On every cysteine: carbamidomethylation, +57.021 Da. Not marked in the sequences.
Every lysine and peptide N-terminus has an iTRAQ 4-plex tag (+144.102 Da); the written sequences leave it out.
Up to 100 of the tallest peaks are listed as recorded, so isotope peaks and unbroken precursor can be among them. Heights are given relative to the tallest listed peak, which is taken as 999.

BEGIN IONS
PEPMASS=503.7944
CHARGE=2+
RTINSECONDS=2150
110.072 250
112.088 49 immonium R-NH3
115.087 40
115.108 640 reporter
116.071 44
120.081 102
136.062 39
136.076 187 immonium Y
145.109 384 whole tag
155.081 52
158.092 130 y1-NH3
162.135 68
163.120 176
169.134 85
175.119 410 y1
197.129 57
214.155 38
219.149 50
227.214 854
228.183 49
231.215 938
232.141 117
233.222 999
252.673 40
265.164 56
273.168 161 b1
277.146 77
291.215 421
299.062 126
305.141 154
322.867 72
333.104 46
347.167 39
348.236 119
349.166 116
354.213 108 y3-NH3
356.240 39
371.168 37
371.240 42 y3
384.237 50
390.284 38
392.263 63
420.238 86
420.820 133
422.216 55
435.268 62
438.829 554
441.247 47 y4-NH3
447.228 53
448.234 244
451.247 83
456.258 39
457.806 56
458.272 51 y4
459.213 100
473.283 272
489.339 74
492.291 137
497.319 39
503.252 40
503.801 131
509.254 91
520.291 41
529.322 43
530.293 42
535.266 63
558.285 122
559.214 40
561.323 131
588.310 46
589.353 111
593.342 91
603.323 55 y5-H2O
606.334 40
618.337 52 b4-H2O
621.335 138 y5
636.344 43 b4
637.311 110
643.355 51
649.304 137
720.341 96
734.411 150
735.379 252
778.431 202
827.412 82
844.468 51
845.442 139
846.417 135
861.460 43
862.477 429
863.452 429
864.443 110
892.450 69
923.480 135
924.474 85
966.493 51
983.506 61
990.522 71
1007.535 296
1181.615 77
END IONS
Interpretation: QLYSPVR [0.90]
PTMs: only the fixed ones
Elemental formula: C43[13C]3H75N12[15N]O12
Precursor mass error: +1.3 ppm
Matched intensity: 18%
Organism: Neisseria gonorrhoeae

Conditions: Origin (species): Neisseria gonorrhoeae. Sample details: material: cells; medium: GC agar; time: 20 h growth; extract: whole-cell lysate, tryptic peptides; itraq channels: reference strain ATCC 49226 (114) and three cephalosporin-resistant clinical isolates (115, 116, 117). Proteins were cut into peptides with trypsin. Acquisition was done on Q Exactive.